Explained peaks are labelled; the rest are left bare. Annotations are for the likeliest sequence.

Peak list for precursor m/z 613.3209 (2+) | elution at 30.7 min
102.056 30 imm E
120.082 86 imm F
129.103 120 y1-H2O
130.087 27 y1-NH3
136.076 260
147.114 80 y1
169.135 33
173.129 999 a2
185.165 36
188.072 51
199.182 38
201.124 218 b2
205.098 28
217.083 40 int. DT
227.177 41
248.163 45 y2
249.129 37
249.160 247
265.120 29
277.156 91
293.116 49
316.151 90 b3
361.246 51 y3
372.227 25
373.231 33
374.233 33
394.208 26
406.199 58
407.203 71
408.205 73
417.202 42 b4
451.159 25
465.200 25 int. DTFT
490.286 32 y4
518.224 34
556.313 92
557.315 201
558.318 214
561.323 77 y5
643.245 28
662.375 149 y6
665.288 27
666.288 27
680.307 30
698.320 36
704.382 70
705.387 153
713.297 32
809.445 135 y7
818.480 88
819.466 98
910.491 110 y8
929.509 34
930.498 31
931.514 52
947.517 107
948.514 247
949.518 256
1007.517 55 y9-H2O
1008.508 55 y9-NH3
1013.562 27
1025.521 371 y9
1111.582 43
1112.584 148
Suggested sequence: SIDTFTAELTK
P(correct): 99%
Mods: none; Molecular formula: C54H88N12O20; Mass error: +2.8 ppm; Matched intensity: 46%; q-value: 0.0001; Protein: Glycosyltransferase involved in cell wall bisynthesis (SAMN02745219_00889, A0A1M6DFF7); Protein positions: 20-30; Measured neutral mass: 1224.627 Da

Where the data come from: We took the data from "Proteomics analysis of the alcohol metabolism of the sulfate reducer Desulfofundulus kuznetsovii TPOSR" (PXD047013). The sample comes from Desulfofundulus sp. TPOSR. Recorded for this sample: strain: TPOSR (DSM 110707); genome: GCF_011393055.1; material: cells; treatment: lactate (20 mM) as electron donor; time: mid-exponential phase. The protease here was trypsin. Fragmentation was carried out by HCD, with Orbitrap Exploris 480 as the instrument.